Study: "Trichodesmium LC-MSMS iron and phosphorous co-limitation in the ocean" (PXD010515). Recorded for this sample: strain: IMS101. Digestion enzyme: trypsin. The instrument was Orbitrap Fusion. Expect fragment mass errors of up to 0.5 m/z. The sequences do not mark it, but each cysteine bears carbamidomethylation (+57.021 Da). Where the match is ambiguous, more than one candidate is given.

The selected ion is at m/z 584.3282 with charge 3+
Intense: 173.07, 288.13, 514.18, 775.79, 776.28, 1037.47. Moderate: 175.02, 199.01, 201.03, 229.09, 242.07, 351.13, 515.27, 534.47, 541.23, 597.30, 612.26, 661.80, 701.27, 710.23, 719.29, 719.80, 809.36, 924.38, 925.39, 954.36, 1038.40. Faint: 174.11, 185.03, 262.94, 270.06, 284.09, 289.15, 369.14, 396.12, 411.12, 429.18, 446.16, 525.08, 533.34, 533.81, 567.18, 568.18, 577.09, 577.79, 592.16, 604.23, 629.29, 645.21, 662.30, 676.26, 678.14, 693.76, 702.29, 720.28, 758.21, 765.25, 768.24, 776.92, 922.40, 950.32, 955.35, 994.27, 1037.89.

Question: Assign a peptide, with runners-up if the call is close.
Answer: {"SILDVLRPVEDPELR": "99%"}

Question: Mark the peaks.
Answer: [(175.02, "y1"), (288.13, "y2"), (514.18, "y4"), (629.29, "y5"), (758.21, "y6"), (954.36, "y8"), (661.80, "y11 2+"), (719.80, "y12 2+"), (776.28, "y13 2+"), (201.03, "b2"), (411.12, "b4-H2O"), (173.07, "a2"), (612.26, "y10 2+ or y5-NH3"), (515.27, "y4 M+1"), (955.35, "y8 M+1")]

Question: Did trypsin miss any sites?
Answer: No, none.

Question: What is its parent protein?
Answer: Iron-sulfur cluster carrier protein (Tery_1165, Q116P8), residues 9 to 23.